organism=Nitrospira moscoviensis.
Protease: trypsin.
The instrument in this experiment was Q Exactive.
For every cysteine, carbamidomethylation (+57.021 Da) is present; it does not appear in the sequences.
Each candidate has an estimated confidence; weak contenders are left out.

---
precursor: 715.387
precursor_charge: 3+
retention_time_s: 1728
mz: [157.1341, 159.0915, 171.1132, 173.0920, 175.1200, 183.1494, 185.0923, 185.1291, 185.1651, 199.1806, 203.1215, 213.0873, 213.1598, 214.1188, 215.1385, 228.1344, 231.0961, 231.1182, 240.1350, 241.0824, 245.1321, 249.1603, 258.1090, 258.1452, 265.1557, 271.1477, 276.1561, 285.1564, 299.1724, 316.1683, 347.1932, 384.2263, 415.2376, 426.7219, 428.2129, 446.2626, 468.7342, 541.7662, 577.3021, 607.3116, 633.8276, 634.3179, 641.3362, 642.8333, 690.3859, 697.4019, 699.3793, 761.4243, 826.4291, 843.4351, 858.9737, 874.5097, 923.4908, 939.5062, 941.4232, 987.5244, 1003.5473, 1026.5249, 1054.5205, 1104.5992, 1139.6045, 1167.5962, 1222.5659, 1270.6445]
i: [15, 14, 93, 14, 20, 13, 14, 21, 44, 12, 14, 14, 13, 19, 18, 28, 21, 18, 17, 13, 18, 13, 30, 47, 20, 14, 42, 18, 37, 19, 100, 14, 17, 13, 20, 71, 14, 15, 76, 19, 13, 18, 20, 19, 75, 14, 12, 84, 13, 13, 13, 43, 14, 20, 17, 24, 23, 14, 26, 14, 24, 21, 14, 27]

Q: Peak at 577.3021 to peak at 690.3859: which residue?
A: Measured gap 113.0838 versus residue mass 113.0841: a match to leucine or isoleucine (L/I).

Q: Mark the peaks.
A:
- 276.1561: y2
- 347.1932: y3
- 446.2626: y4
- 577.3021: y5
- 690.3859: y6
- 761.4243: y7
- 874.5097: y8
- 1003.5473: y9
- 1104.5992: y10
- 858.9737: y15²⁺
- 923.4908: y16²⁺
- 987.5244: y17²⁺
- 171.1132: b2
- 299.1724: b3
- 428.2129: b4
- 697.4019: b6
- 939.5062: b8
- 1270.6445: b11
- 258.1452: y2-H2O
- 157.1341: int. LA-CO
- 185.1291: int. LA
- 203.1215: int. MV-CO
- 213.0873: int. TE-H2O
- 228.1344: int. VQ
- 231.0961: int. TE
- 231.1182: int. MV
- 245.1321: int. LM
- 258.1090: int. QE
- 316.1683: int. ALM
- 415.2376: int. ALMV

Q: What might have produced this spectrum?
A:
#1 AVQEIRNQTTELALMVAEK: 99%

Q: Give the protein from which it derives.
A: ATP synthase subunit b (atpF, A0A0K2GI75), residues 122 to 140.